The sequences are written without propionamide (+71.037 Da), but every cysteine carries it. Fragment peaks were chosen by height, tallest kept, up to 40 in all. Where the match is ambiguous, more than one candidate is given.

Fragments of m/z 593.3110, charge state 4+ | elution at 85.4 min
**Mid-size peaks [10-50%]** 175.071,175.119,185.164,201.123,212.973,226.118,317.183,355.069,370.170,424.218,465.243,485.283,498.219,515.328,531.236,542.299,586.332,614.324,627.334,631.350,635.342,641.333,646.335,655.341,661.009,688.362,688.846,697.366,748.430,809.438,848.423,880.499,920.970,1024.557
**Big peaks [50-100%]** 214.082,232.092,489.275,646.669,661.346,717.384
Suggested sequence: LVEEGVVSPGDLDLVMSDGLGLR - uncertain
Observed mass: 2369.215 Da
Fragment assignments: 717.384 (y7); 848.423 (y8); 175.119 (y1); 515.328 (y5); 465.243 (y9-H2O++); 185.164 (a2); 627.334 (b6)

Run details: The sample material stems from Bos taurus. Sample details: strain: German Holstein; material: kidney cortex and medulla; medium: total mixed ration, 15% crude protein. The peptides result from digestion with trypsin. Instrument for these spectra: Q Exactive HF.